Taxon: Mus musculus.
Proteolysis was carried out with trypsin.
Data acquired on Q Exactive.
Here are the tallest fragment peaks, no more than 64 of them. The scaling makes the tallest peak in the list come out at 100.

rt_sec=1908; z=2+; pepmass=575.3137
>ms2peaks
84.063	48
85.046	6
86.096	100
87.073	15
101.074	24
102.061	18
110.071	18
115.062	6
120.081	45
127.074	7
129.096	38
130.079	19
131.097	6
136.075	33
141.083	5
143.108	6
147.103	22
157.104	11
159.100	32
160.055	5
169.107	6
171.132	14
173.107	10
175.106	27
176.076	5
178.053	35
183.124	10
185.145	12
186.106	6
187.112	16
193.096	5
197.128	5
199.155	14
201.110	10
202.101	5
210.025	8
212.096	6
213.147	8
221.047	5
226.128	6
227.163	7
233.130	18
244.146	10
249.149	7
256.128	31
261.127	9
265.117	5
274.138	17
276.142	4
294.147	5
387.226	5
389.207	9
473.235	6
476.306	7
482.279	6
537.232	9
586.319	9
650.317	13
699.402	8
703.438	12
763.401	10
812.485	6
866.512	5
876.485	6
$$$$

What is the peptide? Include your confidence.
#1 SSVLLLDQM(ox)K [very strong, 99%]

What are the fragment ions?
L/I immonium: 86.096
b3-H2O: 256.128
b3: 274.138
y5: 650.317
y6: 763.401
y5-CH4SO: 586.319
y4: 537.232
y6-CH4SO: 699.402
y7-CH4SO: 812.485
y4-CH4SO: 473.235
y7: 876.485
y2: 294.147
b4: 387.226

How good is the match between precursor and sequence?
From the calculated m/z, 575.3128, an error of +1.5 ppm follows.

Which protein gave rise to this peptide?
Protein Aster-B (Gramd1b, Q80TI0), residues 702 to 711.

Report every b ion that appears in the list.
b3 and b4.